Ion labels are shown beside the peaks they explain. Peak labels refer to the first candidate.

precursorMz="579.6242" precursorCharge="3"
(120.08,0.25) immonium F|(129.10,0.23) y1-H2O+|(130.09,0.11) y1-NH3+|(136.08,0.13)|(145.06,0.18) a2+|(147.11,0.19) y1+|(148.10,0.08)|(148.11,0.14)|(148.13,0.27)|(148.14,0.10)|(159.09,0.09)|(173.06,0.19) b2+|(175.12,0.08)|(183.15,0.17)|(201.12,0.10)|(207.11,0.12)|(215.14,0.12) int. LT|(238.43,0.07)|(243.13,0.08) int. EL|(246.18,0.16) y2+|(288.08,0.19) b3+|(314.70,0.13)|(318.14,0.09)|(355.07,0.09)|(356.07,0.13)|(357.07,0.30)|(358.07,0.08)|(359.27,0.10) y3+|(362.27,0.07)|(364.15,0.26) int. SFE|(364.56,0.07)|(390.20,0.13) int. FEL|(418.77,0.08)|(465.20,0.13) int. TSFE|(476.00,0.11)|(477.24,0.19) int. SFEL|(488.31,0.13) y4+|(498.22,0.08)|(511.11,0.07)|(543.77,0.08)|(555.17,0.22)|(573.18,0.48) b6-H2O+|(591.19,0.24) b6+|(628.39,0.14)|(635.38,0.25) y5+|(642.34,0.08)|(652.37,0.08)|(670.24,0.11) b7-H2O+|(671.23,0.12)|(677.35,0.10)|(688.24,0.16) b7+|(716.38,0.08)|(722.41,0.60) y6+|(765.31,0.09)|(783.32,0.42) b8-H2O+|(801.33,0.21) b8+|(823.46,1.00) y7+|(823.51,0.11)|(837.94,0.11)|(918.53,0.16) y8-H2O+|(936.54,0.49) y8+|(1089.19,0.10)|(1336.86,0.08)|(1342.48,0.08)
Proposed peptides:
- DGDESSPILTSFELVK (99%)
Mods: none; Chemical formula: C76H121N17O29; Precursor mass error: -0.5 ppm; Intensity explained: 62%; Bonds covered: 12 of 15; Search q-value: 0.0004

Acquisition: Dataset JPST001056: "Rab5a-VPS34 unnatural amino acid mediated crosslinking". organism=Homo sapiens. Sample details: material: SDS-PAGE gel band of crosslinked product (~126 kDa); treatment: crosslinking with Rab5a(Q79L)-GTP carrying BrCO6K at position 84; crosslinking partner: VPS34 complex II. Protease: trypsin. MS instrument: Orbitrap Fusion Lumos.